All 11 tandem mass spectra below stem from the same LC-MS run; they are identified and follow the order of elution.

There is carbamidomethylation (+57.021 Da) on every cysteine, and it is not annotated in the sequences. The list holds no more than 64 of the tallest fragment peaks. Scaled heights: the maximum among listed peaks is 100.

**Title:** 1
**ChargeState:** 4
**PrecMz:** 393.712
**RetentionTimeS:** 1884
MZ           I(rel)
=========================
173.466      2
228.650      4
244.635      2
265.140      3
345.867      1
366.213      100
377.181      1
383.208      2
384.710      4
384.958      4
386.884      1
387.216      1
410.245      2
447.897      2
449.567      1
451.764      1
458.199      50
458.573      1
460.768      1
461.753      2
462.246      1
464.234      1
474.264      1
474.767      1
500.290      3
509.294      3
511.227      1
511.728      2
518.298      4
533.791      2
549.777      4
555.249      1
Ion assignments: y7++ (410.25) | y8++ (460.77) | y9++ (509.29) | b4 (458.20) | b5 (555.25) | b7++ (377.18) | y8-H2O++ (451.76) | y9-H2O++ (500.29)
Proposed peptide: RGEDPPTPPPRPQK
Chance of being right: 90%
Monoisotopic mass: 1570.8216 Da

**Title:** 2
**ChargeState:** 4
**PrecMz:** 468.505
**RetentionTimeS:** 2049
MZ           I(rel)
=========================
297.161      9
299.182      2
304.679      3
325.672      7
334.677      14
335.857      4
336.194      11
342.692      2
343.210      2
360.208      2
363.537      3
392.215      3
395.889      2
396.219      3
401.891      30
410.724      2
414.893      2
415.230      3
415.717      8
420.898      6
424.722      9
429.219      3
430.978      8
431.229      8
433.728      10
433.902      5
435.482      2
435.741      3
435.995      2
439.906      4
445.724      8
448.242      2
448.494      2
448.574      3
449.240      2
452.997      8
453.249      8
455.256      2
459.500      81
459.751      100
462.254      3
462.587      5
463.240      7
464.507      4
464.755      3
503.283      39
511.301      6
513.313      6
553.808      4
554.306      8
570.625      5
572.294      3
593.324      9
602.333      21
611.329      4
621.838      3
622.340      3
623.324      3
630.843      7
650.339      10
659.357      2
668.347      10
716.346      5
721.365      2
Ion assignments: y3 (343.21) | y5 (511.30) | y6++ (304.68) | y10++ (503.28) | y10+++ (335.86) | y11++ (553.81) | y12++ (602.33) | y12+++ (401.89) | y13++ (630.84) | y13+++ (420.90) | y14++ (659.36) | y14+++ (439.91) | b3 (299.18) | b6 (554.31) | b7 (611.33) | b8 (668.35) | b8++ (334.68) | b10++ (433.73) | y13-H2O++ (621.84) | b7-H2O++ (297.16) | b8-H2O (650.34) | b8-H2O++ (325.67) | b10-H2O++ (424.72) | b14-H2O++ (623.32) | y13-H2O++ 13C (622.34)
Proposed peptide: RAAPGTGGPTPGRSPPAPAR
Chance of being right: 99%
Monoisotopic mass: 1869.9922 Da

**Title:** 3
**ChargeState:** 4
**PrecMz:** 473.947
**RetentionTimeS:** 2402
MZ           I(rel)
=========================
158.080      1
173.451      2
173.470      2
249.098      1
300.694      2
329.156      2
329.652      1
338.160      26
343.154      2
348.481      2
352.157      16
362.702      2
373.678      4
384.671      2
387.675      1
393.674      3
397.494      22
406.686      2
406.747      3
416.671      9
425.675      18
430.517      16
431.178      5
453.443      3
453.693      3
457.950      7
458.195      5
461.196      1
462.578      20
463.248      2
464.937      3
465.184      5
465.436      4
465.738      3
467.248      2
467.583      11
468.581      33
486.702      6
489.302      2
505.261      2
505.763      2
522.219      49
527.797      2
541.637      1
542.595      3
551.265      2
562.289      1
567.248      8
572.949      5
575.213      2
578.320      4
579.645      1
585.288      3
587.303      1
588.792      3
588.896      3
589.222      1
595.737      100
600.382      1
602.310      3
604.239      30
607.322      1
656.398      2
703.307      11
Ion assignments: y7++ (406.69) | y8++ (486.70) | y9++ (522.22) | y9+++ (348.48) | y10++ (595.74) | y10+++ (397.49) | y11+++ (430.52) | y16+++ (588.90) | b6 (604.24) | b7 (703.31) | b7++ (352.16) | b8++ (425.68) | b9++ (461.20) | y3-NH3 (329.16) | b7-H2O++ (343.15) | b8-H2O++ (416.67) | p-CH4SO++++ (457.95)
Proposed peptide: KMGGDDVM(ox)ACVHDDNGR
Chance of being right: 90%
Monoisotopic mass: 1891.7611 Da

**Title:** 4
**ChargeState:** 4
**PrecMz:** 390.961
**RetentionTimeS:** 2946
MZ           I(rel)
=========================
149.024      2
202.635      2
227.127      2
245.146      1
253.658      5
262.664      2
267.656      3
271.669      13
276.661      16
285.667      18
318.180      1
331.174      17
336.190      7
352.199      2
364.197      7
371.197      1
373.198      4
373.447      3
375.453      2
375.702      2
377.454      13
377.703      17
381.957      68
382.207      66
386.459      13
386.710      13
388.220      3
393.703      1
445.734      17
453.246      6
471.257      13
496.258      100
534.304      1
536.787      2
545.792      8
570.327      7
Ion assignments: y3++ (202.64) | y6++ (388.22) | y7++ (445.73) | y8++ (496.26) | y8+++ (331.17) | y9++ (545.79) | y9+++ (364.20) | b5 (471.26) | b6 (570.33) | b6++ (285.67) | b7++ (336.19) | b8++ (393.70) | y9-H2O++ (536.79) | b4-H2O (352.20) | b5-H2O (453.25) | b5-H2O++ (227.13) | b6-H2O++ (276.66) | p-H2O++++ (386.46) | p-NH3++++ (386.71)
Proposed peptide: KGPSTVTDLEETKR
Chance of being right: 90%
Monoisotopic mass: 1559.8155 Da

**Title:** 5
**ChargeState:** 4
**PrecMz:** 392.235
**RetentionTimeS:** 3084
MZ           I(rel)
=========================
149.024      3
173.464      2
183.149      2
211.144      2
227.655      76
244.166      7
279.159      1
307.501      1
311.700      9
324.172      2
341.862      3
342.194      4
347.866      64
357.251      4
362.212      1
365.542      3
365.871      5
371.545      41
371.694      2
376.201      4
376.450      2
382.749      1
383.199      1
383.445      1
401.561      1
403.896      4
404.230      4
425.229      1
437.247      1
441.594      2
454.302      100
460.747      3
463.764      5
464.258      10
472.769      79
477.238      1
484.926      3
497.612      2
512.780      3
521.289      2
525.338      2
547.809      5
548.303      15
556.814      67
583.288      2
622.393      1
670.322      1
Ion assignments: y2 (244.17) | y3 (357.25) | y4 (454.30) | y4++ (227.66) | y5 (525.34) | y6 (622.39) | y6++ (311.70) | b8++ (437.25) | b9++ (472.77) | b10+++ (347.87) | b11++ (556.81) | b11+++ (371.55) | b12+++ (403.90) | b13+++ (441.59) | b9-H2O++ (463.76) | b9-NH3++ (464.26) | b10-NH3++ (512.78) | b11-H2O++ (547.81) | b11-NH3++ (548.30) | int. PL-CO (183.15) | int. PL (211.14) | b12+++ 13C (404.23)
Proposed peptide: QKPVVHPSAPAPLPK
Chance of being right: 90%
Monoisotopic mass: 1564.9089 Da

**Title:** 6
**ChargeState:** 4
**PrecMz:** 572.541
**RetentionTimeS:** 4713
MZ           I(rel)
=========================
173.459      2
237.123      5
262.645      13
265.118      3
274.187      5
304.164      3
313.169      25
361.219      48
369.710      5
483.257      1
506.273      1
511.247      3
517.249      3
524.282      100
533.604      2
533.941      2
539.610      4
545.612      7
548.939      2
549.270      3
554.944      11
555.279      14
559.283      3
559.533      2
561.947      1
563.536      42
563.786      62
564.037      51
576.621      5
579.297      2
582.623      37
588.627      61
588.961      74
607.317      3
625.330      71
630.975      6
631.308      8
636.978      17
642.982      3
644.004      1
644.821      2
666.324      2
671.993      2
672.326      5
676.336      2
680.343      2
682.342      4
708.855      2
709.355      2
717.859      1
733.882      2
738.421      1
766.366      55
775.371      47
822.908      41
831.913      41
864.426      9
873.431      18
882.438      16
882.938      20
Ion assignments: y2 (274.19) | y3 (361.22) | y4 (524.28) | y4++ (262.65) | y5 (625.33) | y5++ (313.17) | y6 (738.42) | y6++ (369.71) | y18+++ (682.34) | b6 (672.33) | b13++ (717.86) | b14++ (775.37) | b14+++ (517.25) | b15++ (831.91) | b15+++ (554.94) | b16++ (882.44) | b16+++ (588.63) | b17+++ (642.98) | b18+++ (671.99) | y4-H2O (506.27) | y5-H2O (607.32) | y5-H2O++ (304.16) | b11-H2O++ (644.82) | b12-H2O++ (680.34) | b13-H2O++ (708.86) | b14-H2O++ (766.37) | b15-H2O++ (822.91) | b16-H2O++ (873.43) | int. TY-CO (237.12) | int. TY (265.12) | b15+++ 13C (555.28) | b16+++ 13C (588.96) | b13-H2O++ 13C (709.36) | b16++ 13C (882.94)
Proposed peptide: ELAEQTRNHLNAGDITYSVR
Chance of being right: 90%
Monoisotopic mass: 2286.1353 Da

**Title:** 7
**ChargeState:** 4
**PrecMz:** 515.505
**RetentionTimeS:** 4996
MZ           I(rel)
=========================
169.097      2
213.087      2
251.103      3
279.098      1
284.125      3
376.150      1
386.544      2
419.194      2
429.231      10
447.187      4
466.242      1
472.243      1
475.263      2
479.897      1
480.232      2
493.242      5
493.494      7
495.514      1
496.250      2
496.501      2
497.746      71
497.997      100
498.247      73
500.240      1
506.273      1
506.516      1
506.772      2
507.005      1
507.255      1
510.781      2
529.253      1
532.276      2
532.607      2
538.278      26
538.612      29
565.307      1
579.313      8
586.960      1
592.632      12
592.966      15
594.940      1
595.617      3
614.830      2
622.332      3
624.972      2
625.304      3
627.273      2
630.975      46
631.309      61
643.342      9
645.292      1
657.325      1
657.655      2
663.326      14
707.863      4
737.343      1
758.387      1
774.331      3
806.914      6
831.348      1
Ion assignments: y4 (475.26) | y5 (622.33) | y8++ (510.78) | y9++ (579.31) | y9+++ (386.54) | y10++ (614.83) | y11++ (643.34) | y11+++ (429.23) | y12++ (707.86) | y12+++ (472.24) | y13++ (758.39) | y14++ (806.91) | y14+++ (538.28) | y15+++ (592.63) | y16+++ (630.98) | y17+++ (663.33) | y17++++ (497.75) | b2 (169.10) | b3 (284.13) | b4 (447.19) | b6 (645.29) | b7 (774.33) | b8 (831.35) | b13+++ (479.90) | b6-H2O (627.27) | a4 (419.19) | int. PDY (376.15) | b13+++ 13C (480.23) | y17++++ 13C (498.00) | y17++++ 13C2 (498.25) | y14+++ 13C (538.61) | y15+++ 13C (592.97) | y16+++ 13C (631.31)
Proposed peptide: APDYPTEGAHRLEFSVNR
Chance of being right: 99%
Monoisotopic mass: 2057.9919 Da

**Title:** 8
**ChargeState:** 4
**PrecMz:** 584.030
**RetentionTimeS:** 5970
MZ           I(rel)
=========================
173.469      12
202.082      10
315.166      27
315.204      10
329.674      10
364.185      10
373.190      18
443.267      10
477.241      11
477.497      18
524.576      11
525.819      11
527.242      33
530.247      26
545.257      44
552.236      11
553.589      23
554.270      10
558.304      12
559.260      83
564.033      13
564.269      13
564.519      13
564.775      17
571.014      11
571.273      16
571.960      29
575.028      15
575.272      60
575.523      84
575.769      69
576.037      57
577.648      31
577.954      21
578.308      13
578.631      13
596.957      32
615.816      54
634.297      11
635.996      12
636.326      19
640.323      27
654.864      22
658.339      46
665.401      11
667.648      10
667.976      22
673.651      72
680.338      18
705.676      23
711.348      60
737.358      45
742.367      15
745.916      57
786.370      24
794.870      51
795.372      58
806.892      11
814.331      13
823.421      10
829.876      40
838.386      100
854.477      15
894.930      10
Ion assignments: y8++ (558.30) | y9++ (615.82) | y10++ (680.34) | y11++ (737.36) | y12++ (794.87) | y12+++ (530.25) | y13++ (838.39) | y13+++ (559.26) | y14++ (894.93) | y14+++ (596.96) | y16+++ (673.65) | y17+++ (711.35) | b2 (202.08) | b3 (315.17) | b5 (545.26) | b6 (658.34) | y5-H2O (742.37) | y13-NH3++ (829.88) | b5-H2O (527.24) | b6-H2O (640.32) | y12++ 13C (795.37)
Proposed peptide: NSITEISDNEDELLEYHRR
Chance of being right: 99%
Monoisotopic mass: 2332.0931 Da

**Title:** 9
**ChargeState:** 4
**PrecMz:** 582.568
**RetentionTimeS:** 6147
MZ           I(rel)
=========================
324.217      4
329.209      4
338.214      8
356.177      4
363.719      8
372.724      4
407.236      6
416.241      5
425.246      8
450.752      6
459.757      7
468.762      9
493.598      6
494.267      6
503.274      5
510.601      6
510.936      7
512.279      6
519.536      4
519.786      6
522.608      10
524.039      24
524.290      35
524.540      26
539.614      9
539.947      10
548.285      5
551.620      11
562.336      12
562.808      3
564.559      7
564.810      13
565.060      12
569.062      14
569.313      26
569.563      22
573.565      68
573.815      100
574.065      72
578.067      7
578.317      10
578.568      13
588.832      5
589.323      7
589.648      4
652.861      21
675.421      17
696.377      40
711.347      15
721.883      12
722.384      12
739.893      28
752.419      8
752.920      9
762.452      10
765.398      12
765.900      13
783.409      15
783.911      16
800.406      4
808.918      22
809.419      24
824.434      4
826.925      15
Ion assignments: y4 (548.29) | y5 (711.35) | y5++ (356.18) | y6 (824.43) | y9++ (588.83) | y10++ (652.86) | y11++ (696.38) | y12++ (739.89) | y12+++ (493.60) | y13++ (783.41) | y13+++ (522.61) | y14++ (826.93) | y14+++ (551.62) | b5 (562.34) | b6 (675.42) | b6++ (338.21) | b7 (762.45) | b8++ (425.25) | b9++ (468.76) | b10++ (512.28) | b14++ (752.42) | b6-H2O++ (329.21) | b7-H2O++ (372.72) | b8-H2O++ (416.24) | b9-H2O++ (459.76) | b10-H2O++ (503.27) | p-H2O++++ (578.07) | p-NH3++++ (578.32) | p-NH3++++ 13C (578.57) | b14++ 13C (752.92) | y13++ 13C (783.91)
Proposed peptide: TPHLILSSSSQRPVIYQWSK
Chance of being right: 99%
Monoisotopic mass: 2326.2434 Da

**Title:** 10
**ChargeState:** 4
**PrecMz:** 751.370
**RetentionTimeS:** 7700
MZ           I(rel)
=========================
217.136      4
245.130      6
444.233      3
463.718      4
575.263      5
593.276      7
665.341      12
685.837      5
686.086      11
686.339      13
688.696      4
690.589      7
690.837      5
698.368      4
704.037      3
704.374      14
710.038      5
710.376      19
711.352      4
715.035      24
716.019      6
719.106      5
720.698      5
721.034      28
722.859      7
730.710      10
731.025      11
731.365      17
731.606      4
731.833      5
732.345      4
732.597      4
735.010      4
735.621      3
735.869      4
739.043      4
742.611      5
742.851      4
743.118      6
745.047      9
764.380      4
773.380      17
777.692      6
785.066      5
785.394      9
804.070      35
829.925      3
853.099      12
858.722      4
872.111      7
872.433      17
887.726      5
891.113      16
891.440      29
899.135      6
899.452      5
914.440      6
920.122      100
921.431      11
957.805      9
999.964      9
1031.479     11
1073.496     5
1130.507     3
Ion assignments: y12++ (665.34) | y13++ (722.86) | y14++ (773.38) | y15++ (829.93) | y20+++ (730.71) | y21+++ (785.07) | y22+++ (804.07) | y23+++ (853.10) | y24+++ (872.11) | y25+++ (891.11) | y26+++ (920.12) | y27+++ (957.81) | b2 (245.13) | b6 (593.28) | y14-H2O++ (764.38) | b6-H2O (575.26) | a2 (217.14) | y21+++ 13C (785.39) | y25+++ 13C (891.44)
Proposed peptide: MLSGGFGYSPFLSITDGNM(ox)PATRPASRR
Chance of being right: 90%
Monoisotopic mass: 3001.4538 Da

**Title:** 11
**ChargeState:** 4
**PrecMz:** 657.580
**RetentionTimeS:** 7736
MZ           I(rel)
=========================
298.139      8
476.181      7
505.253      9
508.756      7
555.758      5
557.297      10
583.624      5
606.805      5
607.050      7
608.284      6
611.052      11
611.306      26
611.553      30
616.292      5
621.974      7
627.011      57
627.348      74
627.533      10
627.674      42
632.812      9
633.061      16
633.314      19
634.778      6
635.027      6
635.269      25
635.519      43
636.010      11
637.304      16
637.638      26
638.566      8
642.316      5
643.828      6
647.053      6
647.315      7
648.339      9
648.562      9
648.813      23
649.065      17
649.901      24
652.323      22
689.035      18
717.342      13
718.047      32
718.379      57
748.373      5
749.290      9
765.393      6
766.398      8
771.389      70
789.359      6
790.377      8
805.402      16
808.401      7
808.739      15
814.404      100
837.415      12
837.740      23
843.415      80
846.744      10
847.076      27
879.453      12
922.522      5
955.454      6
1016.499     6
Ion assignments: y4 (505.25) | y5 (652.32) | y7 (879.45) | y8 (1016.50) | y8++ (508.76) | y16+++ (627.01) | y17+++ (689.04) | y18+++ (718.05) | y19+++ (771.39) | y20+++ (814.40) | y20++++ (611.05) | y21+++ (843.42) | y21++++ (632.81) | b4 (476.18) | b6 (749.29) | b15+++ (583.62) | y6-NH3 (748.37) | y11-H2O++ (648.34) | b3-H2O (298.14) | b11-H2O++ (648.81) | y20++++ 13C (611.31) | y20++++ 13C2 (611.55) | y16+++ 13C (627.35) | y21++++ 13C (633.06) | y21++++ 13C2 (633.31) | y18+++ 13C (718.38)
Proposed peptide: VSECSWPIRQAPSLHNLFAVCR
Chance of being right: 99%
Monoisotopic mass: 2626.2897 Da

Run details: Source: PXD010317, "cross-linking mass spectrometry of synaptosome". This one is from Mus musculus. Cross-linking mass spectrometry with the MS-cleavable cross-linker DSSO was used to map protein-protein interactions and complex architecture in synaptosome and microsome fractions from mouse hippocampus and cerebellum. Each preparation was fractionated by strong cation exchange and the later, higher-charged fractions were analysed by LC-MS. Synaptosomes/microsomes isolated by sucrose-gradient centrifugation, cross-linked with 1 mM DSSO, reduced, alkylated, Lys-C/trypsin digested, SCX fractionated; C18 reversed-phase LC on Orbitrap with CID-MS2-MS3-ETD-MS2 acquisition. The sample: run type: fraction series; strain: C57BL/6; material: hippocampus; extract: synaptosome fraction; treatment: DSSO cross-linking; fraction: SCX fraction 19. Digest: trypsin. Instrument: LTQ Orbitrap Elite, CID.